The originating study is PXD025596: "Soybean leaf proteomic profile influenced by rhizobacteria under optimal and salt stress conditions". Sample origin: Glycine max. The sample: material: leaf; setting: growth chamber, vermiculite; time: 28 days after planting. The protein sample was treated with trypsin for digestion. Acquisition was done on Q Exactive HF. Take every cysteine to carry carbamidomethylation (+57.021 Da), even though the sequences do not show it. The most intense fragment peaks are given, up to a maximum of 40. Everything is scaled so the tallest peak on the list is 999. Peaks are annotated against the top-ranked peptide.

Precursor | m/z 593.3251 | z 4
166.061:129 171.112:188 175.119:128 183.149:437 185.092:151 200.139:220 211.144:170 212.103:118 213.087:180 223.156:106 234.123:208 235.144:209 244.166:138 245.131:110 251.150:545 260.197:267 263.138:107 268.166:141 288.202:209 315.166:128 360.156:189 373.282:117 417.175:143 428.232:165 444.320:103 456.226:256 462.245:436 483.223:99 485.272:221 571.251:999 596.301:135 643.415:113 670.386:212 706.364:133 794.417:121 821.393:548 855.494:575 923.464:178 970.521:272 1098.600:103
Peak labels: 212.103 [int PGG], 223.156 [a2], 251.150 [b2], 260.197 [y2], 268.166 [int PLG], 315.166 [int AKD], 360.156 [int PFD], 373.282 [y3], 417.175 [int GPFD], 444.320 [y4], 456.226 [int PGGPF], 462.245 [b5], 483.223 [int PDQAA], 571.251 [int PGGPFD], 596.301 [int PDQAAL], 643.415 [y6], 670.386 [y13++], 706.364 [b7], 821.393 [b8], 855.494 [y8], 970.521 [y9]
Putative IDs:
* LHPGGPFDPLGLAKDPDQAALLK (confident, 99%)
Monoisotopic mass: 2369.2743 Da | Precursor mass error: -1.3 ppm | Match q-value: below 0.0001 | Precursor neutral mass: 2369.271 Da | Order not fixed by the main ion series: L1-H2, P3-G5, P6-F7, P9-L10, G11-K14, P16-D17, Q18-A19, L22-K23